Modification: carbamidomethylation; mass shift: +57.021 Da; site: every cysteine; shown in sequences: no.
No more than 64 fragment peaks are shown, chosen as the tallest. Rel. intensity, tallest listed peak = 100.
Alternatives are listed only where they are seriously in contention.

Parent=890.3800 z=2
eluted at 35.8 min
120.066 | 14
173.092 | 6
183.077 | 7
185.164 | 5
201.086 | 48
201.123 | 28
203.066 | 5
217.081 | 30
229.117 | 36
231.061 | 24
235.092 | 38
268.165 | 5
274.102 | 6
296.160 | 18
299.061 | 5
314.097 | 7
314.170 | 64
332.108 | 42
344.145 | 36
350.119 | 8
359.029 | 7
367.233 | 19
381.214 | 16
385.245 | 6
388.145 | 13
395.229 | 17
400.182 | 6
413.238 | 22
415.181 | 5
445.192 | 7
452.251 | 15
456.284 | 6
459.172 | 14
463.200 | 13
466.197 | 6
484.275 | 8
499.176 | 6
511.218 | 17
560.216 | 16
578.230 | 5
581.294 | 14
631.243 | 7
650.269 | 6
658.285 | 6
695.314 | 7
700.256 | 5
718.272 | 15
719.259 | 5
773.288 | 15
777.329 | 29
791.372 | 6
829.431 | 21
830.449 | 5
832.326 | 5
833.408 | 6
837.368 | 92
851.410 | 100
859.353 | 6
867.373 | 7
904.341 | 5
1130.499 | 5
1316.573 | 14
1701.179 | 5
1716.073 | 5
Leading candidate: EALVANDSENSADLDDT as its M+1 isotope
Certainty: 90%
Alternatives: none in contention
Chemical formula: C70H111N19O35; Intensity explained: 46%; Bonds covered: 10 of 16; Species: Homo sapiens; Neutral mass: 1778.745 Da (M+1 peak); Residues whose order the peaks leave open: E1-A2, N6-S11
Marked peaks: 120.066 is y1 | 173.092 is a2 | 183.077 is b2-18 | 201.086 is b2 | 217.081 is y2-18 | 235.092 is y2 | 274.102 is int. SAD | 296.160 is b3-18 | 314.170 is b3 | 332.108 is y3-18 | 344.145 is int. DLD | 350.119 is y3 | 385.245 is a4 | 388.145 is int. ANDS | 395.229 is b4-18 | 400.182 is int. VAND | 413.238 is b4 | 415.181 is int. ADLD | 445.192 is y4-18 | 456.284 is a5 | 459.172 is int. DLDD | 463.200 is y4 | 484.275 is b5 | 560.216 is y5-18 | 578.230 is y5 | 581.294 is b6-17 | 832.326 is y8-18 | 1130.499 is b11

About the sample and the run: Sample origin: Homo sapiens. Fragment ions were generated by HCD.